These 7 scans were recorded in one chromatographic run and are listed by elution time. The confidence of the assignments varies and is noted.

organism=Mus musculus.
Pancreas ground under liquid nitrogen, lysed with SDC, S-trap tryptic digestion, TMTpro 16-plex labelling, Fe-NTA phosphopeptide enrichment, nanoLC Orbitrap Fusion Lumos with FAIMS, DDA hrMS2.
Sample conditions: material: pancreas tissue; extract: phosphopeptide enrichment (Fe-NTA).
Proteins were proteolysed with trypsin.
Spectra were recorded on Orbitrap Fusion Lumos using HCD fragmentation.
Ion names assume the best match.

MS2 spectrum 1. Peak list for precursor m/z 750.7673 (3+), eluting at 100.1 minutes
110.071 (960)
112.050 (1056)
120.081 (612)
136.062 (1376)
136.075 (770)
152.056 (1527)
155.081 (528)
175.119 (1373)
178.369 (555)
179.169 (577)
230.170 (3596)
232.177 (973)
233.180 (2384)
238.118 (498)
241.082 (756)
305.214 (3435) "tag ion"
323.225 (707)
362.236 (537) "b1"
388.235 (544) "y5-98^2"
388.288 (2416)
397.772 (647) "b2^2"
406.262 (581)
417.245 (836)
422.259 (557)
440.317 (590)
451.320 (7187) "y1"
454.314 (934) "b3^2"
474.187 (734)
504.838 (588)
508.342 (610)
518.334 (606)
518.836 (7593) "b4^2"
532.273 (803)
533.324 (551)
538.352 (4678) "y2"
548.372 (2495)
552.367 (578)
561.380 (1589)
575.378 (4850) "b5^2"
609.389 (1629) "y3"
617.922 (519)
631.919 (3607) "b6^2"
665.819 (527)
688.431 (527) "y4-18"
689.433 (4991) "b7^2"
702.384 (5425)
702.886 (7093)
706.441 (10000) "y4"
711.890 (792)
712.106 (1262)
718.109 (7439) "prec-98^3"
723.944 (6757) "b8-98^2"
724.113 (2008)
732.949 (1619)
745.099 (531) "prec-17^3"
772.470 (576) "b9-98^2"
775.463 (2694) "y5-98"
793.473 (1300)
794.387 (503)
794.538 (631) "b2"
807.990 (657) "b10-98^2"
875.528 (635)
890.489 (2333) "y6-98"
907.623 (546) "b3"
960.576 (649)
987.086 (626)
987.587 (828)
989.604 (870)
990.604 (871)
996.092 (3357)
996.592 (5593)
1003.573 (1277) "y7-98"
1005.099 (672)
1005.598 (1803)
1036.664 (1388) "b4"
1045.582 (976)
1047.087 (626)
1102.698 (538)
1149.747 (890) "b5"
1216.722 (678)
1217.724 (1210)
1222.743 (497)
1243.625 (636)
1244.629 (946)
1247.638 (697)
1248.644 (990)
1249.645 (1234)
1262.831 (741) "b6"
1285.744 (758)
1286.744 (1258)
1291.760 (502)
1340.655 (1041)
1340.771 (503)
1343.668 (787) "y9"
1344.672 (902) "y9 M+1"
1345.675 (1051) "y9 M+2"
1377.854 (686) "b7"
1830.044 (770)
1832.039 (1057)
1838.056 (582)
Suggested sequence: [TMTpro]-GK[TMTpro]IEILDS[Phospho]PASK[TMTpro] - near certain
Modifications: a TMTpro tag on the N-terminus, a TMTpro tag on K2, phosphorylation on S8 and a TMTpro tag on K12 | Calculated mass: 2249.2854 Da | Share of listed intensity explained: 49% | Protein: NOP protein chaperone 1 (Nopchap1, Q9CX66) | Position in protein: 170-181

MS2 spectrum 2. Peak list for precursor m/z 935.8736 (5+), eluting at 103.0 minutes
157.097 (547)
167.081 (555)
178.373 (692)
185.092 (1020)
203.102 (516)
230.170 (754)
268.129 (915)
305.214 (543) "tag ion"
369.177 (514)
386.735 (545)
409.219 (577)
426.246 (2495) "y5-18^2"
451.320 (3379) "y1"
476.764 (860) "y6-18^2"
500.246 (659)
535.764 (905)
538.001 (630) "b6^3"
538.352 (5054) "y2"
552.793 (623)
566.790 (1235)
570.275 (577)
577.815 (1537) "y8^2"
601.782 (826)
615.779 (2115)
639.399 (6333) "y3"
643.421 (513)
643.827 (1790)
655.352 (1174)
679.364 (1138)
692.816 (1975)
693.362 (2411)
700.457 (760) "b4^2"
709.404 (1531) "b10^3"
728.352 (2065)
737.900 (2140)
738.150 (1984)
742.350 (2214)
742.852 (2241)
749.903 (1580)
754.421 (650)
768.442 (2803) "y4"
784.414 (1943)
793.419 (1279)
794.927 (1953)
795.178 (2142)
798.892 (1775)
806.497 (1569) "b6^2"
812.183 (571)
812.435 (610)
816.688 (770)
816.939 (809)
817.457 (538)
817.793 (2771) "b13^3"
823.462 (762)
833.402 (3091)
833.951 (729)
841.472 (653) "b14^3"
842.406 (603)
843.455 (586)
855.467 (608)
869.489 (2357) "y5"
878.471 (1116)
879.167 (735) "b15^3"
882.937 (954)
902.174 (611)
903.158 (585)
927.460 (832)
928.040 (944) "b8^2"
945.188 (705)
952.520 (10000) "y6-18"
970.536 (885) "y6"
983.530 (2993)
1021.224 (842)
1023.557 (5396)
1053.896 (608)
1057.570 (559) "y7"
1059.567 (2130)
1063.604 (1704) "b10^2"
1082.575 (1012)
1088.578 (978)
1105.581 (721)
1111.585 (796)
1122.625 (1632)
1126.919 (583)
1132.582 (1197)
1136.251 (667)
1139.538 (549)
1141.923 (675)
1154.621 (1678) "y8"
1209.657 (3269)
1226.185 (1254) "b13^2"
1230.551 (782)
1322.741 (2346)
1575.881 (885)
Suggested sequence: [TMTpro]-K[TMTpro]TEK[TMTpro]PDQDRDPIDALS[Phospho]EDLDSC[Carbamidomethyl]PSTTETSK[TMTpro] - toss-up or [TMTpro]-K[TMTpro]TEK[TMTpro]PDQDRDPIDALSEDLDS[Phospho]C[Carbamidomethyl]PSTTETSK[TMTpro] - toss-up
The doubt is over which residue is modified.
Protein: Calpastatin (Cast, P51125) | Position in protein: 715-744

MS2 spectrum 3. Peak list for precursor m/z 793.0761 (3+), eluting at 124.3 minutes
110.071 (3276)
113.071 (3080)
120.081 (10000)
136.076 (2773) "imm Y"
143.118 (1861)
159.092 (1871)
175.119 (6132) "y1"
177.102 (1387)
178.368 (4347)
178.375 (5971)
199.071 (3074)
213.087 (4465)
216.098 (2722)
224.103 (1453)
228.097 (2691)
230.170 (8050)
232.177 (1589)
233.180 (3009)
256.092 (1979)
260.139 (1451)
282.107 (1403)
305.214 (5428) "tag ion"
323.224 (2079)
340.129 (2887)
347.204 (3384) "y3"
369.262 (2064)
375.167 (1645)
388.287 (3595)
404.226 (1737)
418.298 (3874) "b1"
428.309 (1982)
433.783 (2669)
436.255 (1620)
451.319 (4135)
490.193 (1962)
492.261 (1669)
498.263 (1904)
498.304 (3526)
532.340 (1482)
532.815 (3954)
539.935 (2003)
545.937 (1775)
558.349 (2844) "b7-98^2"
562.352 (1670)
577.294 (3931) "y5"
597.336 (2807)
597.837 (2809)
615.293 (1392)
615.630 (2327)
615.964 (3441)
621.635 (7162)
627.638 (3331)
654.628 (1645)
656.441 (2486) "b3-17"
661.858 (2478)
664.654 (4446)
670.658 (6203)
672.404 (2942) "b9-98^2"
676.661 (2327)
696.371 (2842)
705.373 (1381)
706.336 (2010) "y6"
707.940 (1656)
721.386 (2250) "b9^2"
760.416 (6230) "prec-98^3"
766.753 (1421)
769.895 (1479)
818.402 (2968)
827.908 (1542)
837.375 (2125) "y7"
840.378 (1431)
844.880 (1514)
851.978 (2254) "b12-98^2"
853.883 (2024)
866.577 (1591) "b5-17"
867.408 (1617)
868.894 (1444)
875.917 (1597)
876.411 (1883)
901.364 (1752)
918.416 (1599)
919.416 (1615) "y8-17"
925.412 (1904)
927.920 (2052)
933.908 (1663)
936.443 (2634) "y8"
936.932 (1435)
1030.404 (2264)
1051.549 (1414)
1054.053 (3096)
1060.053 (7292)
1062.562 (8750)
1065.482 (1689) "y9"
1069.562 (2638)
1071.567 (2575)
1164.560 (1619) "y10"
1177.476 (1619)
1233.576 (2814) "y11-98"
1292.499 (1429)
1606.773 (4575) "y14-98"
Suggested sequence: [TMTpro]-LVRPLYS[Phospho]VEVMETETAR - near certain
Modifications: a TMTpro tag on the N-terminus and phosphorylation on S7 | Calculated mass: 2376.2085 Da | Share of listed intensity explained: 23% | Protein: Titin (Ttn, A2ASS6) | Position in protein: 13898-13914

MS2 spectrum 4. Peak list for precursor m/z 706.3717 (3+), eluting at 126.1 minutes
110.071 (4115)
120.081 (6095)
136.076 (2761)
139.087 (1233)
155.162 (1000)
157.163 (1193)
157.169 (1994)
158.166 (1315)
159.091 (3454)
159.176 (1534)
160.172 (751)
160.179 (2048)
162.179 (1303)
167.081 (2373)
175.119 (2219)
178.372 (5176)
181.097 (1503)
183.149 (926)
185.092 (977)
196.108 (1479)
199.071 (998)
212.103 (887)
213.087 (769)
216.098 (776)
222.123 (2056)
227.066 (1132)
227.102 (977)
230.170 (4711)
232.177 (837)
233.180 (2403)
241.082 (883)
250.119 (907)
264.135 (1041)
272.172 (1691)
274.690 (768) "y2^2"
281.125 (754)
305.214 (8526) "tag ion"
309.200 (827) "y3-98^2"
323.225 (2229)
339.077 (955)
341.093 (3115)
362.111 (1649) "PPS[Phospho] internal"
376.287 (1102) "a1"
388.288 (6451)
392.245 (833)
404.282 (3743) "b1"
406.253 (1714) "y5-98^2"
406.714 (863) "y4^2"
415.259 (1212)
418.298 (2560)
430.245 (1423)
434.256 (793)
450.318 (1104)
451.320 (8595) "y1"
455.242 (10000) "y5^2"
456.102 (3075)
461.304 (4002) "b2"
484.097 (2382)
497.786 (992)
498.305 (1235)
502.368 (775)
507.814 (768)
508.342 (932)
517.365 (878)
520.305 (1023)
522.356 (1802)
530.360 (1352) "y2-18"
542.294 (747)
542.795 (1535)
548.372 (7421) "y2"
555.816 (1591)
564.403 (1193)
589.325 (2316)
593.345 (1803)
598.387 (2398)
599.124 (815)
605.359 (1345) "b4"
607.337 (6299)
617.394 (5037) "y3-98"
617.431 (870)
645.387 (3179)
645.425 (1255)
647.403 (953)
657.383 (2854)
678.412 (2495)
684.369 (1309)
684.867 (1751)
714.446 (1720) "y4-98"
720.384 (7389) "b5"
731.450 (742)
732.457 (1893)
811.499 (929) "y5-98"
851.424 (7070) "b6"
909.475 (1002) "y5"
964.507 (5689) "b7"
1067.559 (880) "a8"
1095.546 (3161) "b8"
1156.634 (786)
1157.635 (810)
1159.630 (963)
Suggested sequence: [TMTpro]-VGSGDMLMLPPS[Phospho]PK[TMTpro] - near certain
Modifications: a TMTpro tag on the N-terminus, phosphorylation on S12 and a TMTpro tag on K14 | Calculated mass: 2116.0959 Da | Share of listed intensity explained: 38% | Protein: Brefeldin A-inhibited guanine nucleotide-exchange protein 3 (Arfgef3, Q3UGY8) | Position in protein: 1973-1986

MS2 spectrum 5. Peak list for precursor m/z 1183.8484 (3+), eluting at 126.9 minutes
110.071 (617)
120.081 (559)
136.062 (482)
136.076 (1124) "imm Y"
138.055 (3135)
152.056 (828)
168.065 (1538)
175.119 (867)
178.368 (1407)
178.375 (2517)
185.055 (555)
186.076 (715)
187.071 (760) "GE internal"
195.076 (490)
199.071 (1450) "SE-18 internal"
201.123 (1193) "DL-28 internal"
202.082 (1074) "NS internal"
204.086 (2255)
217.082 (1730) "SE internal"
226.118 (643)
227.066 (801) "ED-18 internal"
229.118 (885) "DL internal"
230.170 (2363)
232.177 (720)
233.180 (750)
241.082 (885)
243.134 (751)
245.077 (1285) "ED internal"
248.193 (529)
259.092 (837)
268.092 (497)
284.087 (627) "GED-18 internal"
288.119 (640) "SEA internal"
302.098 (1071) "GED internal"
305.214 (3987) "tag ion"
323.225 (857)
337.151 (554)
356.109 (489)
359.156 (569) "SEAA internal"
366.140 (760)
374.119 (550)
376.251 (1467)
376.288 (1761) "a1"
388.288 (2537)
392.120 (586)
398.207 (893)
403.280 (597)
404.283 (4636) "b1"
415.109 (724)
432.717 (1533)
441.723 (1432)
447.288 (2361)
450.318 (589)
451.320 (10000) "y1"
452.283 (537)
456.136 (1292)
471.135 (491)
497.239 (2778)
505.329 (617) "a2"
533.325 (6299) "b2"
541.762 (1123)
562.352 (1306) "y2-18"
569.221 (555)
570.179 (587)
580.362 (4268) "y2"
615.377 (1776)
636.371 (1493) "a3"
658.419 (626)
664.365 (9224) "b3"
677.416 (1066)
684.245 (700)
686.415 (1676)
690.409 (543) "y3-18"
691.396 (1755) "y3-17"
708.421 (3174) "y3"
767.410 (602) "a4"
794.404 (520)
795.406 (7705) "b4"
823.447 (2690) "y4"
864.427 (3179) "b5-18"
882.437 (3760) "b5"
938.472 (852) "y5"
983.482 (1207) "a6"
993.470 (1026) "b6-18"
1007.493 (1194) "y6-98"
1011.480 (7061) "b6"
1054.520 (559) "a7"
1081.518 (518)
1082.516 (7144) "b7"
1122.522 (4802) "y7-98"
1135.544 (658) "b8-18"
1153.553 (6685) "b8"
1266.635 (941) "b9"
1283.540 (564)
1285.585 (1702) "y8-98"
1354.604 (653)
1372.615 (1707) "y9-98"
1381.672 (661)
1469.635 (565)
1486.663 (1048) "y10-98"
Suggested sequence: [TMTpro]-VEMMSEAALNGNGEDLNSYDS[Phospho]DDQEK[TMTpro] - very likely
Modifications: a TMTpro tag on the N-terminus, phosphorylation on S21 and a TMTpro tag on K26 | Calculated mass: 3548.5457 Da | Share of listed intensity explained: 67% | Protein: CAP-Gly domain-containing linker protein 1 (Clip1, Q922J3) | Position in protein: 1297-1322

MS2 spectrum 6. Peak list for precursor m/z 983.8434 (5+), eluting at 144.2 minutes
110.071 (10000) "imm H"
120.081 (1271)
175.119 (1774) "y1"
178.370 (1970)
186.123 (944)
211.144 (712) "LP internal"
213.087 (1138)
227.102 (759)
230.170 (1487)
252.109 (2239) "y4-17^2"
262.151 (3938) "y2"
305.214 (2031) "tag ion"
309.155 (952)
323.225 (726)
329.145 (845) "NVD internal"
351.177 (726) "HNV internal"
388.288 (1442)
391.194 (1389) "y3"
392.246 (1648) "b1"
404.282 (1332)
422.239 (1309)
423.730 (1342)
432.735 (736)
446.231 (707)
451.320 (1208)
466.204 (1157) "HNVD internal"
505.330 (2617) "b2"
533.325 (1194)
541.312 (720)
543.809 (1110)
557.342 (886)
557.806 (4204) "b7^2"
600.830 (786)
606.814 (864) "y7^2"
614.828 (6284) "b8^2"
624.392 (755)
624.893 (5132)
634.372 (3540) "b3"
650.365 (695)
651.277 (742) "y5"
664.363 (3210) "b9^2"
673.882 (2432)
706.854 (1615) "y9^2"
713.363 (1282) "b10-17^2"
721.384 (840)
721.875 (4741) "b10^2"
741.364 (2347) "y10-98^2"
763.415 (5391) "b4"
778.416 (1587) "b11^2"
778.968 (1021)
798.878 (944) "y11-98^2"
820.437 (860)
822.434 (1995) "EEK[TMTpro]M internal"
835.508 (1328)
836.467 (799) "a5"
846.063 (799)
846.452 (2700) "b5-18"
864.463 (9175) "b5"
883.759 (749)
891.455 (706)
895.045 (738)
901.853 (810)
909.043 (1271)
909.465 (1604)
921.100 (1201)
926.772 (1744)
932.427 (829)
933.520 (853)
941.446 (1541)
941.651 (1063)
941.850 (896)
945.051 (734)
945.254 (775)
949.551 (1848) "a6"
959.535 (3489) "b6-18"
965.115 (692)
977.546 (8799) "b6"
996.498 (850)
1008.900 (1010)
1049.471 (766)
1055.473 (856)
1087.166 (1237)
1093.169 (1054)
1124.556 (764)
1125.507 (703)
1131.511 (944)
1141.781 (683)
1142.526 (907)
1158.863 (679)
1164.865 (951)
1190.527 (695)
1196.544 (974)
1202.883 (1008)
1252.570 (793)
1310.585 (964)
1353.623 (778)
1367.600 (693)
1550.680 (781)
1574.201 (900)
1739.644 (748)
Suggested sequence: [TMTpro]-SLEETLHNVDLSS[Phospho]DDELPRDEEALEDS[Phospho]AEEK[TMTpro]MEESR - toss-up or [TMTpro]-SLEETLHNVDLS[Phospho]SDDELPRDEEALEDS[Phospho]AEEK[TMTpro]MEESR - toss-up
The doubt is over which residue is modified.
Protein: Caveolae-associated protein 2 (Cavin2, Q63918) | Position in protein: 192-227

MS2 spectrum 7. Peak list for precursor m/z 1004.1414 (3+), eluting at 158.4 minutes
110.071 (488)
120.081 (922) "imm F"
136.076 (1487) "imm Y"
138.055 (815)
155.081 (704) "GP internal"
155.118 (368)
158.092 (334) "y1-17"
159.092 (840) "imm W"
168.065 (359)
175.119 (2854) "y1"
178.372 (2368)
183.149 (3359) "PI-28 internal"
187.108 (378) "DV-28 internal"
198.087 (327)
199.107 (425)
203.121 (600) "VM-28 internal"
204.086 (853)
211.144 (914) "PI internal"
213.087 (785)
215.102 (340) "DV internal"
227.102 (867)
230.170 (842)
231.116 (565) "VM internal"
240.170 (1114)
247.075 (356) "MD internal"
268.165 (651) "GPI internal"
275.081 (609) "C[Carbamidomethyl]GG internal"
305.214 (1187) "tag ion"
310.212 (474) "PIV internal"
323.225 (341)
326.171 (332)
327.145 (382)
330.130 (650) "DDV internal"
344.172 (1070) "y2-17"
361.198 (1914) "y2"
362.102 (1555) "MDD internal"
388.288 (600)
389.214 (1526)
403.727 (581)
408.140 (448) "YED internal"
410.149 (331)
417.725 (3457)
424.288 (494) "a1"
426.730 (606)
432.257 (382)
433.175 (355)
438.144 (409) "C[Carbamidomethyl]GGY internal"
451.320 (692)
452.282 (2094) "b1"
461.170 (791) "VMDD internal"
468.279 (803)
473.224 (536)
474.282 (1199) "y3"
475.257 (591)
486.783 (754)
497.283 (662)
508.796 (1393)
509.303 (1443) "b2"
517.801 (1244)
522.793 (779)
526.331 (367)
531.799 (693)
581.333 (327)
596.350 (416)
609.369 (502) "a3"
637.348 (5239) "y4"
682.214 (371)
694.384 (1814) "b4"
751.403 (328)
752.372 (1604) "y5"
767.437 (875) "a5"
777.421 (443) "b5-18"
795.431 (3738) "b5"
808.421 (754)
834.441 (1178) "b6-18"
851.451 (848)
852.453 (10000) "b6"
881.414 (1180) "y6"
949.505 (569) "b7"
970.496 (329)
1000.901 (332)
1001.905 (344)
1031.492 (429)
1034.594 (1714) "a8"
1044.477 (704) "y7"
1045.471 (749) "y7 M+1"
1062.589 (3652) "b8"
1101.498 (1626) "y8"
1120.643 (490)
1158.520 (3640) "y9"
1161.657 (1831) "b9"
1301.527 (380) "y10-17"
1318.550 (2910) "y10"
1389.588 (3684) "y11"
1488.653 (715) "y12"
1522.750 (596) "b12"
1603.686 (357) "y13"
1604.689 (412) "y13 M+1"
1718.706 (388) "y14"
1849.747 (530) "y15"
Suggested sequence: [TMTpro]-FGQGTGPIVMDDVAC[Carbamidomethyl]GGYEDYLWR - near certain
Modifications: a TMTpro tag on the N-terminus and carbamidomethylation on C15 | Calculated mass: 3009.3962 Da | Share of listed intensity explained: 71% | Protein: Scavenger receptor cysteine-rich domain-containing protein DMBT1 (Dmbt1, Q60997)